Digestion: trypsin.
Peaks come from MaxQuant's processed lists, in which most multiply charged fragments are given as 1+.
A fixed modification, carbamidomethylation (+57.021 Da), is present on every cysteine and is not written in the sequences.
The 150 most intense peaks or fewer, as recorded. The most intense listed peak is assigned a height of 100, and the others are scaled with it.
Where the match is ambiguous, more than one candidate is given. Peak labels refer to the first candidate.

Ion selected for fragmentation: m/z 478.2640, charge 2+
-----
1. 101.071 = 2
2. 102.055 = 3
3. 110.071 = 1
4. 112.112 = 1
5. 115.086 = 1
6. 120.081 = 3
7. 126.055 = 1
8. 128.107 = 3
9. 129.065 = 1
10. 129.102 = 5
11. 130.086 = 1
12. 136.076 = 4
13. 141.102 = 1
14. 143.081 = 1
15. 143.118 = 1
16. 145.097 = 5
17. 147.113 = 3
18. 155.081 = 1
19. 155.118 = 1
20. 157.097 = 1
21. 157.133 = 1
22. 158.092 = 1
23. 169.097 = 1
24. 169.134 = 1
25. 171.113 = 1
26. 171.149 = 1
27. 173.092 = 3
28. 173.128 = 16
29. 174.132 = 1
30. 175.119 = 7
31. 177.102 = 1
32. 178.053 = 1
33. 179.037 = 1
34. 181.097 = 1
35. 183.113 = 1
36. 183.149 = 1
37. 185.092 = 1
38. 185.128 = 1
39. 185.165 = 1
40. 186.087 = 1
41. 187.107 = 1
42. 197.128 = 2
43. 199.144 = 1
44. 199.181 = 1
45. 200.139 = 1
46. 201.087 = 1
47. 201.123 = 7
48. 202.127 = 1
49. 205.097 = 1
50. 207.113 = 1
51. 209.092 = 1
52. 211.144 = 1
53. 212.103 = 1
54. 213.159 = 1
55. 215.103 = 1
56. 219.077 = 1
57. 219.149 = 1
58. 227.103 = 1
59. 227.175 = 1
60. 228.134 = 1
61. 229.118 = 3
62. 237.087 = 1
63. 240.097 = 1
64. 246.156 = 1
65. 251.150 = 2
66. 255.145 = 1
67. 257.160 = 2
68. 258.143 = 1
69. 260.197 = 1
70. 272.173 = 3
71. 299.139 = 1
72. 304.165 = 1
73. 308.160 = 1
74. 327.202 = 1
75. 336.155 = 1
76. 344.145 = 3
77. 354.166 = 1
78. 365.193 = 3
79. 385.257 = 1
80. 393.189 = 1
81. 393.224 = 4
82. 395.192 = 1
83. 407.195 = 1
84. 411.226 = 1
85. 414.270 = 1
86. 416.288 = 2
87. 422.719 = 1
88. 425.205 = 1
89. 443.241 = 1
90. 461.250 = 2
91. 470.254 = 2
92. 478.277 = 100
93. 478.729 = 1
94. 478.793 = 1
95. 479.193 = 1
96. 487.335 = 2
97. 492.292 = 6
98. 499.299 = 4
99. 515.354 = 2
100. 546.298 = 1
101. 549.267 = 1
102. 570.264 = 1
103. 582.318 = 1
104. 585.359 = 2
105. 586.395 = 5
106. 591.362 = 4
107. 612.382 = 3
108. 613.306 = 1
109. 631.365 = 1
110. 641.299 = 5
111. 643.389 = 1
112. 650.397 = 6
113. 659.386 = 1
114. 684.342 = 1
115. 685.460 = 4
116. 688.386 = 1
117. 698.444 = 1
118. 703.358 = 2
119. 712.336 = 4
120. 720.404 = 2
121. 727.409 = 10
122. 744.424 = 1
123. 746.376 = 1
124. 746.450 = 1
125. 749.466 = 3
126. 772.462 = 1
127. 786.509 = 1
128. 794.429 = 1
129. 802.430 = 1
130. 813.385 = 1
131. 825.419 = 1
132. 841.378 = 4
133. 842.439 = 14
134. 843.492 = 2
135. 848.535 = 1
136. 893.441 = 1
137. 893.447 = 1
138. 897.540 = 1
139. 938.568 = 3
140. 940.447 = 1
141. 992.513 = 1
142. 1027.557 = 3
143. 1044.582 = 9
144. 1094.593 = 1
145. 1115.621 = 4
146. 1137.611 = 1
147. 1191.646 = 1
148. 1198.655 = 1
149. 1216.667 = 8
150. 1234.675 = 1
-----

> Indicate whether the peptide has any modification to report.
None.

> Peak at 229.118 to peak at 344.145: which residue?
Between the peaks lies a gap of 115.027, matching aspartate (D), for which the residue mass is 115.027.

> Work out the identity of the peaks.
175.119,y1
272.173,y2
385.257,y3
499.299,y4
612.382,y5
727.409,y6
842.439,y7
229.118,b2
344.145,b3
158.092,y1-NH3
255.145,y2-NH3
201.123,a2
202.127,a2 iso1

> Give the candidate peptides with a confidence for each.
- IDDLNLPR, probability 0.99

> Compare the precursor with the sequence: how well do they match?
theoretical_mz=478.2640; error=0.0 ppm.